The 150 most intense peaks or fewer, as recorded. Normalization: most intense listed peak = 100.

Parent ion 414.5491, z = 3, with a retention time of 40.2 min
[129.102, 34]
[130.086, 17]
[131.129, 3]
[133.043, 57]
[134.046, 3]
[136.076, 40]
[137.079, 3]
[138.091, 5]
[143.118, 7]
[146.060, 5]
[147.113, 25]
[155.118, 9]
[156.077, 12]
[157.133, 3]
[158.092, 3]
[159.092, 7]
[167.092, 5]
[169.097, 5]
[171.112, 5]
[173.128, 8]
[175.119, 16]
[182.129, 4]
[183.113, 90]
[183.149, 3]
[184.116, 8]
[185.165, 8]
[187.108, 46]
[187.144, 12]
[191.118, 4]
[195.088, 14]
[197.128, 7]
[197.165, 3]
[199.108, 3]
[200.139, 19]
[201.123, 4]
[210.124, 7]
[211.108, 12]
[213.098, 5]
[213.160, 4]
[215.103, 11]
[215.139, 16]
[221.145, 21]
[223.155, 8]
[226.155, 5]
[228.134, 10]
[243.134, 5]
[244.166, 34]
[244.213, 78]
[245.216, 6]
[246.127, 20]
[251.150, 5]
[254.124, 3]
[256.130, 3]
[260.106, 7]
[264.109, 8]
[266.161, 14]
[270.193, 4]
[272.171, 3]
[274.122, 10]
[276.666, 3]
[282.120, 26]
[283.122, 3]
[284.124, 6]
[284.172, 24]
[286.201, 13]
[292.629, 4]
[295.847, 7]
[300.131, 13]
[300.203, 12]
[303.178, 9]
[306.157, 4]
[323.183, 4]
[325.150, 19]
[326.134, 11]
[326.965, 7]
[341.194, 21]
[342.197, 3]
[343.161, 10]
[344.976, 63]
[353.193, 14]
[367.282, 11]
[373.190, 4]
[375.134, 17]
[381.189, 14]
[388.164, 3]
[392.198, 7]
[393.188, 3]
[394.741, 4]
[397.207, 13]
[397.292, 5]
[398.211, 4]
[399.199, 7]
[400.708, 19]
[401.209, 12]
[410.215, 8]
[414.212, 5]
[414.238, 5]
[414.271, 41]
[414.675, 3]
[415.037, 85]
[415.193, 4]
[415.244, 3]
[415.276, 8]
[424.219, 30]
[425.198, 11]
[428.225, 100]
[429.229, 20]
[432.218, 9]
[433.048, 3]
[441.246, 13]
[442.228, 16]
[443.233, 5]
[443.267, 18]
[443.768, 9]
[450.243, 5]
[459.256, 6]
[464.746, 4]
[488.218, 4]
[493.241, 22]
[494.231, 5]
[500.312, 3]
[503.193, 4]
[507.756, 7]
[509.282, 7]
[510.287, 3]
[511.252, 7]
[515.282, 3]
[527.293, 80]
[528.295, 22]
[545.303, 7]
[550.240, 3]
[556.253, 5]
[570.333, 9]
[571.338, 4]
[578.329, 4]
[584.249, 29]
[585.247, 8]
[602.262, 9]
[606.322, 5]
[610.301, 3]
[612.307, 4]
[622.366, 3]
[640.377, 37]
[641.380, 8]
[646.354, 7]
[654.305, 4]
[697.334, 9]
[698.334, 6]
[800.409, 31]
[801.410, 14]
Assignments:
147.113,y1
284.172,y2
341.194,y3
428.225,y4
527.293,y5
640.377,y6
800.409,y7
400.708,y7(2+)
450.243,y8(2+)
507.756,y9(2+)
228.134,b2
343.161,b3
442.228,b4
602.262,b5
129.102,y1-H2O
130.086,y1-NH3
266.161,y2-H2O
323.183,y3-H2O
410.215,y4-H2O
509.282,y5-H2O
622.366,y6-H2O
392.198,y7-NH3(2+)
210.124,b2-H2O
211.108,b2-NH3
325.150,b3-H2O
326.134,b3-NH3
424.219,b4-H2O
425.198,b4-NH3
584.249,b5-H2O
697.334,b6-H2O
200.139,a2
264.109,int. SGH-H2O
282.120,int. SGH
373.190,int. VC[+57.0215]L
375.134,int. DVC[+57.0215]
381.189,int. VSGH
488.218,int. DVC[+57.0215]L
133.043,immonium C(cam)
134.046,immonium C(cam) M+1
283.122,int. SGH M+1
342.197,y3 M+1
401.209,y7(2+) M+1
429.229,y4 M+1
443.233,b4 M+1
510.287,y5-H2O M+1
528.295,y5 M+1
585.247,b5-H2O M+1
641.380,y6 M+1
698.334,b6-H2O M+1
801.410,y7 M+1
Match: QVDVC[+57.0215]LVSGHK 99%
PTMs: carbamidomethylation on C5
Calculated mass: 1240.6234 Da
Error: +1.7 ppm
Intensity explained: 44%
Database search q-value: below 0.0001
From protein: Coronin (EHI_083590, C4M943)
Precursor neutral mass: 1240.625 Da
Stretches of unproven order: Q1-V2

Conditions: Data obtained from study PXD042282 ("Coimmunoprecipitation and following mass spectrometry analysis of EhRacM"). Species: Entamoeba histolytica HM-1:IMSS. Digest: trypsin. Spectra from Orbitrap Fusion Lumos.